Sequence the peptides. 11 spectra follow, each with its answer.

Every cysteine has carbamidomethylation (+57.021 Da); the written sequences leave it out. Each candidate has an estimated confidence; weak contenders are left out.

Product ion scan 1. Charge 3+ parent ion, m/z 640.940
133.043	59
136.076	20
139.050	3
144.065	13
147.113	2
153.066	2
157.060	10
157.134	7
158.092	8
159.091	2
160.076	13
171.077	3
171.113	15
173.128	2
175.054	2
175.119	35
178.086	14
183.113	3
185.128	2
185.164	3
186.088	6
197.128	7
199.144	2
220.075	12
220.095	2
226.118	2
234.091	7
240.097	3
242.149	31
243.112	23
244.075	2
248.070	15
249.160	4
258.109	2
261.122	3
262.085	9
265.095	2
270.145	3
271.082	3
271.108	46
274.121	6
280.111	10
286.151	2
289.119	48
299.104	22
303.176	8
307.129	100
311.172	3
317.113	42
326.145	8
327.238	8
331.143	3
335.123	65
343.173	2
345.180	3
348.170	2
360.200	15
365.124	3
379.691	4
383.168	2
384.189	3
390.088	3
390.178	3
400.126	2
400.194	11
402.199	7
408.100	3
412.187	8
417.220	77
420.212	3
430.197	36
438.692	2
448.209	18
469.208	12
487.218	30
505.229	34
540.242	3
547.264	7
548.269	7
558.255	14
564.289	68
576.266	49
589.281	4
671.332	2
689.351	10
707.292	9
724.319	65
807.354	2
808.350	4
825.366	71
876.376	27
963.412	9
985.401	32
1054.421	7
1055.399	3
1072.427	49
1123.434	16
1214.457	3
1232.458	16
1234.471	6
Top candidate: (ac)-EYLGAICSCTCFGGQR (prob. 0.99)
Modified residues: acetylation on the N-terminus
Elemental formula: C79H121N23O27S3
Explained intensity: 74%
Stretches of unproven order: E1-Y2
Fragment ions:
175.12 y1
303.18 y2
360.20 y3
417.22 y4
564.29 y5
724.32 y6
825.37 y7
985.40 y8
1072.43 y9
1232.46 y10
335.12 b2
448.21 b3
505.23 b4
576.27 b5
689.35 b6
158.09 y1-NH3
286.15 y2-NH3
343.17 y3-NH3
400.19 y4-NH3
547.26 y5-NH3
707.29 y6-NH3
807.35 y7-H2O
1054.42 y9-H2O
1055.40 y9-NH3
1214.46 y10-H2O
317.11 b2-H2O
430.20 b3-H2O
487.22 b4-H2O
558.26 b5-H2O
144.07 a1
307.13 a2
420.21 a3
548.27 a5
157.13 int(AI-CO)
171.11 int(LG)
185.13 int(AI)
186.09 int(GQ)
220.08 int(CS-CO)
234.09 int(CT-CO)
242.15 int(LGA)
244.08 int(CT-H2O)
248.07 int(CS)
262.09 int(CT)
274.12 int(IC)
390.09 int(CSC-H2O)
390.18 int(FGGQ)
408.10 int(CSC)
133.04 imm C(cam)
136.08 imm Y

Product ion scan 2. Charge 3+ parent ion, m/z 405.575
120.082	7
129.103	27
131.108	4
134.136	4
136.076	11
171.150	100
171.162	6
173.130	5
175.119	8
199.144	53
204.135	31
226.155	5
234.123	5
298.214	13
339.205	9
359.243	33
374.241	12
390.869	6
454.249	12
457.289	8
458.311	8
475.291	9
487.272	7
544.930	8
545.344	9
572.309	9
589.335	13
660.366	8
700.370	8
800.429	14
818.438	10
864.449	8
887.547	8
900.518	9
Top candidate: VVVVTGANTGIGK (prob. 0.99)
Modified residues: none
Elemental formula: C53H95N15O17
Explained intensity: 63%
Stretches of unproven order: T5-G6, G10-I11, G12-K13
Fragment ions:
204.14 y2
374.24 y4
475.29 y5
589.34 y6
660.37 y7
818.44 y9
199.14 b2
298.21 b3
129.10 y1-H2O
572.31 y6-NH3
700.37 y8-NH3
800.43 y9-H2O
171.15 a2

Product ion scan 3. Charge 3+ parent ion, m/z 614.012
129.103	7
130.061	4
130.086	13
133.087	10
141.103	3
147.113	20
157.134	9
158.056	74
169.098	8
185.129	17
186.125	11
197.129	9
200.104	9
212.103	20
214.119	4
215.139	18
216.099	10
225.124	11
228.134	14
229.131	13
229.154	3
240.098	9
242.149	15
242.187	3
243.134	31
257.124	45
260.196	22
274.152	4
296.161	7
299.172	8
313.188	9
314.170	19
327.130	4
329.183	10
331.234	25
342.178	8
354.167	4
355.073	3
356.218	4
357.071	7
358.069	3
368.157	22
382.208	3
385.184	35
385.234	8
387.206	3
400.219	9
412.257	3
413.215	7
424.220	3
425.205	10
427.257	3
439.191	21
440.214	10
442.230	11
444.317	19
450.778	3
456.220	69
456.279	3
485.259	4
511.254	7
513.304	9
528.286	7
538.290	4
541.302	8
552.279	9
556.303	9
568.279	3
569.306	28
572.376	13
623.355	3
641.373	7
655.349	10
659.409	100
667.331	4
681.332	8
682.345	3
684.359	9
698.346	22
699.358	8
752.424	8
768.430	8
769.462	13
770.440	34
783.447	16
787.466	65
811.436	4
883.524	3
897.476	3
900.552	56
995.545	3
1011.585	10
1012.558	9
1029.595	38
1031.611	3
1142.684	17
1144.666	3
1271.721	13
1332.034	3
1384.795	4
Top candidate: (carb)-NVQALEIELQSQLALK (prob. 0.99)
Modified residues: carbamylation on the N-terminus
Elemental formula: C80H138N22O27
Explained intensity: 80%
Stretches of unproven order: none
Fragment ions:
147.11 y1
260.20 y2
331.23 y3
444.32 y4
572.38 y5
659.41 y6
787.47 y7
900.55 y8
450.78 y8++
1029.60 y9
1142.68 y10
1271.72 y11
1384.80 y12
158.06 b1
257.12 b2
385.18 b3
456.22 b4
569.31 b5
698.35 b6
811.44 b7
129.10 y1-H2O
130.09 y1-NH3
242.19 y2-H2O
769.46 y7-H2O
770.44 y7-NH3
385.23 y7-H2O++
883.52 y8-NH3
1011.59 y9-H2O
1012.56 y9-NH3
783.45 y14-H2O++
240.10 b2-NH3
368.16 b3-NH3
439.19 b4-NH3
552.28 b5-NH3
130.06 a1
229.13 a2
157.13 int(AL-CO)
185.13 int(AL)
200.10 int(QA)
215.14 int(LE-CO)
216.10 int(QS)
225.12 int(LE-H2O)
228.13 int(VQ)
242.15 int(LQ)
243.13 int(LE)
296.16 int(ALE-H2O)
299.17 int(VQA)
313.19 int(QAL)
314.17 int(ALE)
329.18 int(LQS)
356.22 int(LEI)
400.22 int(SQLA)
412.26 int(VQAL)
427.26 int(ALEI)
442.23 int(QALE)
485.26 int(LEIE)

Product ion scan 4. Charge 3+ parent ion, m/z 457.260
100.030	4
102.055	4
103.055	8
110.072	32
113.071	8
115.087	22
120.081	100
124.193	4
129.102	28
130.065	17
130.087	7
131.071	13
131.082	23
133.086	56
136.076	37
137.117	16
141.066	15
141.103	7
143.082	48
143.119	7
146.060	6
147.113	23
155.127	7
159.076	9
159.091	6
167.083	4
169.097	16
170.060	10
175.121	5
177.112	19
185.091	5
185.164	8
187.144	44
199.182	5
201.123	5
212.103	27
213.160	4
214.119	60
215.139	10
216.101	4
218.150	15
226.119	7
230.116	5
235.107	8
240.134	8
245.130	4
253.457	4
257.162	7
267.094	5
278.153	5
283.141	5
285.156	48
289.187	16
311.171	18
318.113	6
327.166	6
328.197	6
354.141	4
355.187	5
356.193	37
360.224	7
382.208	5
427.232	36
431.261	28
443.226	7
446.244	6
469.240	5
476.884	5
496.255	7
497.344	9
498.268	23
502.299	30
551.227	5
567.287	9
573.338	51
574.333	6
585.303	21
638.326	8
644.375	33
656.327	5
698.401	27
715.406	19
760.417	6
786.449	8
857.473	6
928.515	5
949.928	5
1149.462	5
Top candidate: (ac)-KQERAAAAAAAAAK (prob. 0.99)
Modified residues: acetylation on the N-terminus
Elemental formula: C57H100N20O19
Explained intensity: 31%
Stretches of unproven order: K1-R4
Fragment ions:
147.11 y1
218.15 y2
289.19 y3
360.22 y4
431.26 y5
502.30 y6
573.34 y7
644.38 y8
715.41 y9
786.45 y10
129.10 y1-H2O
130.09 y1-NH3
201.12 y2-NH3
567.29 b4-NH3
638.33 b5-NH3
355.19 b6-NH3++
143.12 a1
214.12 int(AAA)
285.16 int(AAAA)
102.06 imm E

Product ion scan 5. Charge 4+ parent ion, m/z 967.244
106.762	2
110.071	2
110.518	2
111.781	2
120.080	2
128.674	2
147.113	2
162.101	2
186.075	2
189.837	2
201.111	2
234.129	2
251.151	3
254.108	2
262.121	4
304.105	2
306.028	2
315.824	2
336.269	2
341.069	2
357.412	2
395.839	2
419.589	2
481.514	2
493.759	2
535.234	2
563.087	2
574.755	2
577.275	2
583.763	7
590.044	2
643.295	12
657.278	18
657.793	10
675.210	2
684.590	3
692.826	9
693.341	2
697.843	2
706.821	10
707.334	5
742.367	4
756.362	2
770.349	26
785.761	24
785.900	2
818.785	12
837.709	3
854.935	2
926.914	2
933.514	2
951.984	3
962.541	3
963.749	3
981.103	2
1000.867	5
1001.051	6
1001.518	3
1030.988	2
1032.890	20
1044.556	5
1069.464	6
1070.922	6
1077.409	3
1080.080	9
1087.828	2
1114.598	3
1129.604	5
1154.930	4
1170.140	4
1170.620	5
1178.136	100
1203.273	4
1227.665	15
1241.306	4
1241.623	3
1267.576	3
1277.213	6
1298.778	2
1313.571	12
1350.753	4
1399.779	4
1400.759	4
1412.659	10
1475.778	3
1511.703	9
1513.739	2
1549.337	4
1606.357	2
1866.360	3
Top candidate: FNEEHIPDSPFVVPVASPSGDARRLTVSSLQESGLK (prob. 0.90)
Modified residues: none
Elemental formula: C170H269N47O56
Explained intensity: 61%
Stretches of unproven order: F1-N2, E3-I6, P7-S9, P18-E32, S33-L35
Fragment ions:
147.11 y1
1001.05 y19++
1044.56 y20++
1080.08 y21++
1129.60 y22++
1178.14 y23++
785.76 y23+++
1227.67 y24++
818.79 y24+++
1277.21 y25++
1350.75 y26++
1032.89 y30+++
262.12 b2
770.35 b6
1069.46 b9
535.23 b9++
583.76 b10++
1313.57 b11
1412.66 b12
706.82 b12++
1511.70 b13
756.36 b13++
1154.93 b32+++
1399.78 y13-H2O
1400.76 y13-NH3
574.76 b10-H2O++
251.15 int(HI)
110.07 imm H
120.08 imm F

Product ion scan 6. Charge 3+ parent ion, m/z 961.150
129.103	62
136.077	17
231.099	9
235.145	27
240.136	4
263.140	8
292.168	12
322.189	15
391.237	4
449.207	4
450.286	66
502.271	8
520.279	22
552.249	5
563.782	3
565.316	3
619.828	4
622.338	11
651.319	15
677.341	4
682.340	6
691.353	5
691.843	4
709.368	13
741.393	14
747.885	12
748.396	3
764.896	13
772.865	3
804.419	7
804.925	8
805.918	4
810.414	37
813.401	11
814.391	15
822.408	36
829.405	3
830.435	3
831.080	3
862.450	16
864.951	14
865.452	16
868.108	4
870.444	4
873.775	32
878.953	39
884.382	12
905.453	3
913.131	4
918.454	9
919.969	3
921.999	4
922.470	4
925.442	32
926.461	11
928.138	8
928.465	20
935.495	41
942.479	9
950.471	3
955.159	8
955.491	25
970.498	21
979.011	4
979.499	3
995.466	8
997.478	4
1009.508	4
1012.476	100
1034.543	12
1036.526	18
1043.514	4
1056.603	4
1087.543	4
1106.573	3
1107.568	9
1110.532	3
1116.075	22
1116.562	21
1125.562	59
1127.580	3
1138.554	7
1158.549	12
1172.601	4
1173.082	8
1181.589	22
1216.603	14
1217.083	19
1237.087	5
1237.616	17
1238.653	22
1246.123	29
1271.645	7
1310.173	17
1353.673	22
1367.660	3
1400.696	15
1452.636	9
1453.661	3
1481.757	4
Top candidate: VYKEMYKTDLEKDIISDTSGDFRK (prob. 0.90)
Modified residues: none
Elemental formula: C127H201N31O43S
Explained intensity: 81%
Stretches of unproven order: F22-K24
Fragment ions:
450.29 y3
565.32 y4
622.34 y5
709.37 y6
810.41 y7
925.44 y8
1012.48 y9
1125.56 y10
1238.65 y11
619.83 y11++
1353.67 y12
677.34 y12++
1481.76 y13
741.39 y13++
805.92 y14++
862.45 y15++
919.97 y16++
970.50 y17++
1034.54 y18++
1116.08 y19++
1181.59 y20++
1246.12 y21++
831.08 y21+++
1310.17 y22++
873.78 y22+++
928.14 y23+++
263.14 b2
391.24 b3
520.28 b4
651.32 b5
814.39 b6
942.48 b7
1043.51 b8
1158.55 b9
1271.65 b10
1400.70 b11
764.90 b12++
822.41 b13++
878.95 b14++
935.50 b15++
979.01 b16++
1036.53 b17++
1216.60 b21++
129.10 y1-H2O
691.35 y6-H2O
995.47 y9-NH3
1107.57 y19-NH3++
1172.60 y20-H2O++
1173.08 y20-NH3++
1237.09 y21-H2O++
1237.62 y21-NH3++
502.27 b4-H2O
691.84 b11-H2O++
813.40 b13-H2O++
870.44 b14-NH3++
235.15 a2
955.16 prec-H2O+++
955.49 prec-NH3+++
292.17 int(YK)
136.08 imm Y
928.47 y23+++ isotope

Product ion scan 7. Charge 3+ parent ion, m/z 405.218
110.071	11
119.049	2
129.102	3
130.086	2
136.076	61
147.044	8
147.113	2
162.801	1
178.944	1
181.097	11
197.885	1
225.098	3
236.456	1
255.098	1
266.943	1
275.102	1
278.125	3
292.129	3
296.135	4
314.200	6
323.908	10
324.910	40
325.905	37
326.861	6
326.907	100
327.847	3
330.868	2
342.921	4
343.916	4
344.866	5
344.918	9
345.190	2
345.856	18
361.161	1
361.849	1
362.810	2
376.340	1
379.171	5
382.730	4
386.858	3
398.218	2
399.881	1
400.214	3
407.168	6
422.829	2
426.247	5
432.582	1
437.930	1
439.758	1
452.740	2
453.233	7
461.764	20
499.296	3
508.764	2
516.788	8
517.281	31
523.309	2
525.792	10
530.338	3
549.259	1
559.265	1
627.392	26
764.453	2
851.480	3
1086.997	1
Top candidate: YQASHPNLRK (prob. 0.99)
Modified residues: none
Elemental formula: C53H84N18O15
Explained intensity: 39%
Stretches of unproven order: N7-R9
Fragment ions:
147.11 y1
530.34 y4
627.39 y5
314.20 y5++
764.45 y6
382.73 y6++
851.48 y7
426.25 y7++
461.76 y8++
525.79 y9++
292.13 b2
129.10 y1-H2O
130.09 y1-NH3
516.79 y9-H2O++
517.28 y9-NH3++
275.10 b2-NH3
278.13 int(ASH-H2O)
296.14 int(ASH)
110.07 imm H
136.08 imm Y

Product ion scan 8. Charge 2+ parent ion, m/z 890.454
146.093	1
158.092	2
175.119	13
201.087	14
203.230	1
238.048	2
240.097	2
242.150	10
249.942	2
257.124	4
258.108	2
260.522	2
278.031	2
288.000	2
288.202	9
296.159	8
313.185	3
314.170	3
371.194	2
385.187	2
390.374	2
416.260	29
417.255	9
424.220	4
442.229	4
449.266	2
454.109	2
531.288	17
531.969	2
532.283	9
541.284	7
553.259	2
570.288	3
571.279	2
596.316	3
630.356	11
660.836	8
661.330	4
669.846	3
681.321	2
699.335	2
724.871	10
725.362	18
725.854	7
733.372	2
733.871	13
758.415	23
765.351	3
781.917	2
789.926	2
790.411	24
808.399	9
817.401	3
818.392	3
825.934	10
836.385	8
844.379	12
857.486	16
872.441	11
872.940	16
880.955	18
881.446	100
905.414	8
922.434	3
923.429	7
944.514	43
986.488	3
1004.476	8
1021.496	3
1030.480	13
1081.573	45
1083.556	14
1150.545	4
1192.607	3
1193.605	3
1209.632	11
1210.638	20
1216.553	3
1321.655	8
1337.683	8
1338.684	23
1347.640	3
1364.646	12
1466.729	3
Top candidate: EALQQ(deam)QHSVQVDQLR (prob. 0.95) / EALQQQ(deam)HSVQVDQLR (prob. 0.05)
Same sequence; the site is what is uncertain.
Modified residues: deamidation on Q5
Elemental formula: C74H122N24O27
Explained intensity: 76%
Stretches of unproven order: none
Fragment ions for the first candidate:
175.12 y1
288.20 y2
416.26 y3
531.29 y4
630.36 y5
758.42 y6
857.49 y7
944.51 y8
1081.57 y9
541.28 y9++
1209.63 y10
1338.68 y11
669.85 y11++
1466.73 y12
733.87 y12++
790.41 y13++
825.93 y14++
201.09 b2
314.17 b3
442.23 b4
571.28 b5
699.34 b6
836.39 b7
923.43 b8
1150.55 b10
1364.65 b12
158.09 y1-NH3
532.28 y9-H2O++
1192.61 y10-NH3
596.32 y10-H2O++
1321.66 y11-NH3
660.84 y11-H2O++
661.33 y11-NH3++
724.87 y12-H2O++
725.36 y12-NH3++
296.16 b3-H2O
424.22 b4-H2O
553.26 b5-H2O
681.32 b6-H2O
905.41 b8-H2O
1004.48 b9-H2O
808.40 a7
881.45 prec-H2O++
242.15 int(LQ)
258.11 int(QQ(deam))
313.19 int(ALQ)
371.19 int(LQQ(deam))
1193.61 y10-NH3 isotope

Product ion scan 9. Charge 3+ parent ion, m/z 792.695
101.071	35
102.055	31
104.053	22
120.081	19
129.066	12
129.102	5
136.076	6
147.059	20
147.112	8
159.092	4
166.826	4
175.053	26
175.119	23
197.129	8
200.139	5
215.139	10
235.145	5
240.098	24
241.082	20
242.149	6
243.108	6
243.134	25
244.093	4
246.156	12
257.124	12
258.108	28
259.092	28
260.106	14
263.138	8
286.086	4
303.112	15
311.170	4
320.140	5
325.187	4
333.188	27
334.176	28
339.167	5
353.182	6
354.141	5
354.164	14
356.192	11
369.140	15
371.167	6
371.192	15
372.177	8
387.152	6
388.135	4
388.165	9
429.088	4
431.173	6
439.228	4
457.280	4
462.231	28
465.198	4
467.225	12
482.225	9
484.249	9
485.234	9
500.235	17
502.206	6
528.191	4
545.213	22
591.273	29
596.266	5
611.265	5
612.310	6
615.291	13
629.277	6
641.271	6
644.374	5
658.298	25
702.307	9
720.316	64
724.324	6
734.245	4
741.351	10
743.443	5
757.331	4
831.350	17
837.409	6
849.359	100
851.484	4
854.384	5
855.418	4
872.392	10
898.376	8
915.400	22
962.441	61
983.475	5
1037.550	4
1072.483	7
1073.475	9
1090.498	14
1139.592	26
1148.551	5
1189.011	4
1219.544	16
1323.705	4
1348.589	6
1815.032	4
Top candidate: (carb)-MQQNIQELEEQLEEEESAR (prob. 0.99)
Modified residues: carbamylation on the N-terminus
Elemental formula: C95H154N28O41S
Explained intensity: 73%
Stretches of unproven order: Q6-E7
Fragment ions:
175.12 y1
246.16 y2
333.19 y3
462.23 y4
591.27 y5
720.32 y6
849.36 y7
962.44 y8
1090.50 y9
1219.54 y10
1348.59 y11
175.05 b1
303.11 b2
431.17 b3
545.21 b4
658.30 b5
915.40 b7
702.31 y6-H2O
831.35 y7-H2O
1072.48 y9-H2O
1073.48 y9-NH3
286.09 b2-NH3
528.19 b4-NH3
641.27 b5-NH3
898.38 b7-NH3
147.06 a1
215.14 int(EL-CO)
240.10 int(QE-H2O)
241.08 int(EE-H2O)
242.15 int(IQ)
243.11 int(QN)
243.13 int(EL)
257.12 int(QQ)
258.11 int(QE)
259.09 int(EE)
353.18 int(IQE-H2O)
354.16 int(ELE-H2O)
356.19 int(QNI)
369.14 int(EEQ-H2O)
371.17 int(QQN)
371.19 int(IQE)
372.18 int(ELE)
387.15 int(EEQ)
388.14 int(EEE)
484.25 int(QQNI)
485.23 int(NIQE)
500.24 int(QELE)
101.07 imm Q
102.06 imm E
104.05 imm M

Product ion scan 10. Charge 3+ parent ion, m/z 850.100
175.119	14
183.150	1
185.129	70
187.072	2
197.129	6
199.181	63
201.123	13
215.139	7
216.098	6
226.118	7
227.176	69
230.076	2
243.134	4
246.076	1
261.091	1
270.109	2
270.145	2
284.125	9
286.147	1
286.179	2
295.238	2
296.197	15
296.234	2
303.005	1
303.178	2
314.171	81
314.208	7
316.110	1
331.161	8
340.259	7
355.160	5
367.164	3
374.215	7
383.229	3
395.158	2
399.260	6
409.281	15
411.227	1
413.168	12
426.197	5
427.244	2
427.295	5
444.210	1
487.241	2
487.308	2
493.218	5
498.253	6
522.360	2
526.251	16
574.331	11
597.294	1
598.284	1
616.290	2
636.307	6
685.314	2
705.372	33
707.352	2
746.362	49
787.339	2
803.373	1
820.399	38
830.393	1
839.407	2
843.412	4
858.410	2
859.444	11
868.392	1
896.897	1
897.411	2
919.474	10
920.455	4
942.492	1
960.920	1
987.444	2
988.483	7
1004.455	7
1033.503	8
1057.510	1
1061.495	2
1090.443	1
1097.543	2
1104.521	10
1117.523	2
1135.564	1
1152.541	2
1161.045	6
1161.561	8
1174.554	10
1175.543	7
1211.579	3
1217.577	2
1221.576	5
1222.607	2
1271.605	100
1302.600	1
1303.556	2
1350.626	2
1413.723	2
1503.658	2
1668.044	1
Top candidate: LLISLSQGNRDESTNVDMSLAQR isolated at M+1 (prob. 0.90)
Modified residues: none
Elemental formula: C104H179N33O39S
Explained intensity: 39%
Stretches of unproven order: S6-G8, N9-D11
Fragment ions:
175.12 y1
303.18 y2
374.22 y3
487.31 y4
574.33 y5
705.37 y6
820.40 y7
919.47 y8
1033.50 y9
1221.58 y11
1350.63 y12
868.39 y15++
1004.46 y18++
1104.52 y20++
1161.05 y21++
227.18 b2
340.26 b3
427.30 b4
1413.72 b13
286.15 y2-NH3
803.37 y7-NH3
1117.52 y10-NH3
1152.54 y21-NH3++
409.28 b4-H2O
522.36 b5-H2O
199.18 a2
296.20 int(LIS-H2O)
314.21 int(LIS)

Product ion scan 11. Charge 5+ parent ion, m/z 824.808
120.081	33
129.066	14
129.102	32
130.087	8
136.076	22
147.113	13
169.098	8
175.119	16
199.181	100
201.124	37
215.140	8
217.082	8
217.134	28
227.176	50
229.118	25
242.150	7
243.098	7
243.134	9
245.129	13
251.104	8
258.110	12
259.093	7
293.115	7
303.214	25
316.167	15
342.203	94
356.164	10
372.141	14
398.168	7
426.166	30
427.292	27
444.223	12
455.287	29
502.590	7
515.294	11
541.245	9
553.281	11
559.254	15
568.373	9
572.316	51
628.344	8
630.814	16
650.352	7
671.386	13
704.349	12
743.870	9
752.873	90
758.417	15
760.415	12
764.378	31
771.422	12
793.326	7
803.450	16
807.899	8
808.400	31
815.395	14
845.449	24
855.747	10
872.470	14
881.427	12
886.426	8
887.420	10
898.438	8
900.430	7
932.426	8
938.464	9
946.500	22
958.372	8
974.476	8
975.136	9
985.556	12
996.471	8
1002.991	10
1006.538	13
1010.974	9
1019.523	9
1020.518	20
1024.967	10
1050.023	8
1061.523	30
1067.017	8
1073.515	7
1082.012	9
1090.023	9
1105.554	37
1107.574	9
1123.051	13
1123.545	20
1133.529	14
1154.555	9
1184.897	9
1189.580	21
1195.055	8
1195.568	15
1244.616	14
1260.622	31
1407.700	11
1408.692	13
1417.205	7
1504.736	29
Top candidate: ILDILGETCKSEPVKEESSELEQPFAQDTSSVGPDRK isolated at M+1 (prob. 0.85)
Modified residues: only the fixed ones
Elemental formula: C175H284N46O66S
Explained intensity: 64%
Stretches of unproven order: G6-E20, E22-Q23, P34-D35
Fragment ions:
147.11 y1
303.21 y2
515.29 y4
572.32 y5
671.39 y6
758.42 y7
845.45 y8
946.50 y9
316.17 y9+++
1061.52 y10
1189.58 y11
1260.62 y12
630.81 y12++
1407.70 y13
704.35 y13++
1504.74 y14
752.87 y14++
881.43 y16++
227.18 b2
342.20 b3
455.29 b4
568.37 b5
1123.05 b20++
129.10 y1-H2O
130.09 y1-NH3
743.87 y14-H2O++
807.90 y15-H2O++
1050.02 b19-NH3++
199.18 a2
427.29 a4
201.12 int(LD-CO)
215.14 int(EL-CO)
217.08 int(SE)
217.13 int(PF-CO)
229.12 int(LD)
243.13 int(EL)
245.13 int(PF)
258.11 int(EQ)
259.09 int(EE)
444.22 int(QPFA)
559.25 int(PFAQD)
120.08 imm F
808.40 y15-H2O++ isotope
1123.55 b20++ isotope
1408.69 y13 isotope

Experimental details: The material is from Homo sapiens. Proteins were cut into peptides with trypsin. Fragmentation was carried out by HCD.